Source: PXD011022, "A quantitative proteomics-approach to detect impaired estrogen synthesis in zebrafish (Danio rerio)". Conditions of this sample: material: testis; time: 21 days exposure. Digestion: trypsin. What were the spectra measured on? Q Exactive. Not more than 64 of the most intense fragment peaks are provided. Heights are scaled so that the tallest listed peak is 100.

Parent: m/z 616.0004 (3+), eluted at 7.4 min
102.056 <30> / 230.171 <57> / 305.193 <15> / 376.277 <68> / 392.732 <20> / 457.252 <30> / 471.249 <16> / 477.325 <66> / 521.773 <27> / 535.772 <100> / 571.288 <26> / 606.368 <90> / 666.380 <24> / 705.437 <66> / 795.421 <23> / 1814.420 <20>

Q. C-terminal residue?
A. It is lysine (K).

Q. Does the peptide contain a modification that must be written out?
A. Yes. Modification entry: a TMT 6/10/11-plex tag on the N-terminus and a TMT 6/10/11-plex tag on K12.

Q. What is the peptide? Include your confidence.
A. (+229.16)-RPAEEEEAVETK(+229.16) (firm, 99%)

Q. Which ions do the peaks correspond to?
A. 102.056 E immonium, 230.171 whole tag, 376.277 y1, 471.249 b6++, 477.325 y2, 535.772 b7++, 571.288 b8++, 606.368 y3, 666.380 b4-NH3, 705.437 y4, 795.421 b5-NH3